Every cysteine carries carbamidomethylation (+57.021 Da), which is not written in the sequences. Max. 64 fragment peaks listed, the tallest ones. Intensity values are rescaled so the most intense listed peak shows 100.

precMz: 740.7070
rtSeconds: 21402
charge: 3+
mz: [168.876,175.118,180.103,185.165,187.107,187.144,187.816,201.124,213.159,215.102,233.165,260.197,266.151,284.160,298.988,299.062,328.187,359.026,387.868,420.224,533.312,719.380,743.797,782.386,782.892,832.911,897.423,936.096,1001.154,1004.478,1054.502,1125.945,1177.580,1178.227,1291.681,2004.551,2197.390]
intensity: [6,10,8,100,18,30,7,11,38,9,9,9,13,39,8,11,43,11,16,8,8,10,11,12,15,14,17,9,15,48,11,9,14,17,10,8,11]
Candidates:
#1 IVDVETGESLGTGKDGELCIK [99%]
Mods: only the fixed ones | Formula: C93H158N24O36S | Theoretical neutral mass: 2219.0991 Da | Bond coverage: 10 of 20 | Protein match: Luciferin 4-monooxygenase (TRIADDRAFT_20283, B3RK46) | Order not fixed by the main ion series: I1-V2, G7-L10, G11-D15, G16-E17, I20-K21
Fragment annotation: 185.165 is a2, 187.107 is internal-VD-CO, 201.124 is internal-SL, 213.159 is b2, 215.102 is internal-VD, 260.197 is y2, 328.187 is b3, 420.224 is y3, 533.312 is y4, 719.380 is y6, 782.386 is y15++, 782.892 is y15++ M+1, 832.911 is y16++, 897.423 is y17++, 1004.478 is y19++, 1177.580 is y11

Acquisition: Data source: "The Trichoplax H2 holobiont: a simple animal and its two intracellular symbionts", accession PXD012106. The sample was sourced from Trichoplax sp. H2. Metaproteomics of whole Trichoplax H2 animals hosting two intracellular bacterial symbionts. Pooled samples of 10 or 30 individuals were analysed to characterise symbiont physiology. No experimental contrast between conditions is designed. Sample conditions: material: whole animals. Protease: trypsin. Peptides were fragmented with HCD and the spectra were recorded on Q Exactive.